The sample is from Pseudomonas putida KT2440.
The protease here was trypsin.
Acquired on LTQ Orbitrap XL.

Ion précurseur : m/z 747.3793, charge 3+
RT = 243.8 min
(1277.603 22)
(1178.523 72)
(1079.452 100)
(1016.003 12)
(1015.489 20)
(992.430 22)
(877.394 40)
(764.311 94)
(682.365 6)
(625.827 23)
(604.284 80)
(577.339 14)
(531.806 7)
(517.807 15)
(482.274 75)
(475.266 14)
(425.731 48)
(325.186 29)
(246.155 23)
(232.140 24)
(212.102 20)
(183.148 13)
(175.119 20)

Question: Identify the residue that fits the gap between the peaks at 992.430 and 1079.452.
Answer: The spacing of 87.022 matches serine (S), whose residue mass is 87.032.

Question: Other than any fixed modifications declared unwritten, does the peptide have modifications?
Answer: Yes; carbamidomethylation on C14.

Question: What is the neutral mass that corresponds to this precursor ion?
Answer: Subtract 1.00728 from the m/z and multiply the result by 3: 2239.116 Da.

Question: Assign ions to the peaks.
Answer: y1+ +R = 175.119, y2+ +G = 232.140, y5+ +GWE = 604.284, y6+ +C[Carbamidomethyl] = 764.311, y7+ +L = 877.394, y8+ +D = 992.430, y9+ +S = 1079.452, y10+ +V = 1178.523, y11+ +V = 1277.603, y17++ = 1015.489, b3+ +LPN = 325.186, b8++ = 482.274, b9++ +V = 531.806, b12++ +VSD = 682.365, a2+ = 183.148, int. PN = 212.102

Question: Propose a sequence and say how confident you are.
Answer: LPNLFLHQVVSDLC[Carbamidomethyl]GWEGR 0.99